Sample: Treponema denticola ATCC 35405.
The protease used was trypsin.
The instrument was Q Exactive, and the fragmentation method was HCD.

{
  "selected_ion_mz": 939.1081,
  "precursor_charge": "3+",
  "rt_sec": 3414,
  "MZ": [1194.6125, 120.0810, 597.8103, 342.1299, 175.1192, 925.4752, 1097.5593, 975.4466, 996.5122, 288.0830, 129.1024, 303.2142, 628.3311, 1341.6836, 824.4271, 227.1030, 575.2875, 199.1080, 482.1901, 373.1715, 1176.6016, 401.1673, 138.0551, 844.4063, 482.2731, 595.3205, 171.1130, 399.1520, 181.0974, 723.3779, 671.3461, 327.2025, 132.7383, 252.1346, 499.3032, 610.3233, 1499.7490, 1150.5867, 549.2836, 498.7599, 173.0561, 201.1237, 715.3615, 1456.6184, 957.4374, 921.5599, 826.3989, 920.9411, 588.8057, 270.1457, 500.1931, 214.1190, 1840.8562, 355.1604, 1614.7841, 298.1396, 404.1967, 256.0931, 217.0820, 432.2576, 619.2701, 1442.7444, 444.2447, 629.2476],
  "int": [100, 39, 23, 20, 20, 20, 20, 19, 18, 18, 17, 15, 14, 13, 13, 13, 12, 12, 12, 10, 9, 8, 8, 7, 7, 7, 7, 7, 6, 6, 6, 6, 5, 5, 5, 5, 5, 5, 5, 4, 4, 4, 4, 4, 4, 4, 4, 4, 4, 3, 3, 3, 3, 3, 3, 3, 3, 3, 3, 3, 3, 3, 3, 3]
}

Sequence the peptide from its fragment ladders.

The precursor ion (m/z 939.1081, charge 3+) has a neutral mass of 2814.302 Da.

Reading the y ions from the C-terminus, with water plus a proton (19.018) as the start:
y1 175.1192: +156.1014 = R
y2 303.2142: +128.0950 = K
y3 432.2576: +129.0434 = E
y4 595.3205: +163.0629 = Y
y5 723.3779: +128.0574 = Q
y6 824.4271: +101.0492 = T
y7 925.4752: +101.0481 = T
y8 996.5122: +71.0370 = A
y9 1097.5593: +101.0471 = T
y10 1194.6125: +97.0532 = P
y11 1341.6836: +147.0711 = F
y13 1499.7490: +158.0654 = a gap that fits A + S, or G + T (order open)
y14 1614.7841: +115.0351 = D
From the last y ion up to MH+: 1200.53 = residues left unassigned

From the N-terminus, the b series, with one proton (1.007) as its origin:
b2 173.0561: +172.0488 = a gap that fits D + G (order open)
b3 288.0830: +115.0269 = D
b4 401.1673: +113.0843 = L/I
b6 628.3311: +227.1638 = a gap that fits K + V (order open)
b7 715.3615: +87.0304 = S
b8 844.4063: +129.0448 = E
b9 975.4466: +131.0403 = M

Given the precursor mass, the b ion at 975.4466 and the y ion at 1614.7841 break bonds that are 226.09 apart: a gap that fits E + P (order open)

Together the steps give <172.0488>DL<227.1638>SEM<226.09>D<158.0654>FPTATTQYEKR, with each open stretch written as its mass. L = Leu or Ile.

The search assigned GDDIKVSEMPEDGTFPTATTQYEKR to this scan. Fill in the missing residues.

- GD: calculated 172.048, observed 172.0488
- KV: calculated 227.163, observed 227.1638
- PE: calculated 226.095, observed 226.09
- GT: calculated 158.069, observed 158.0654
Its calculated mass is 2814.302 Da, and the precursor gives 2814.302.

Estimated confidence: secure, 99%
Fragment assignments: 120.08 F immonium; 171.11 int. PT-CO; 173.06 b2; 175.12 y1; 181.10 int. PT-H2O; 199.11 int. PT; 217.08 int. SE; 227.10 int. PE; 252.13 int. PTA-H2O; 270.15 int. PTA; 288.08 b3; 303.21 y2; 342.13 int. PED; 373.17 a4; 399.15 int. PEDG; 401.17 b4; 432.26 y3; 444.24 int. KVSE; 498.76 y8²⁺; 549.28 y9²⁺; 588.81 y10-H2O²⁺; 595.32 y4; 597.81 y10²⁺; 610.32 b6-H2O; 628.33 b6; 671.35 y11²⁺; 715.36 b7; 723.38 y5; 824.43 y6; 826.40 b8-H2O; 844.41 b8; 920.94 y16²⁺; 925.48 y7; 957.44 b9-H2O; 975.45 b9; 996.51 y8; 1097.56 y9; 1176.60 y10-H2O; 1194.61 y10; 1341.68 y11; 1456.62 b14-H2O; 1499.75 y13; 1614.78 y14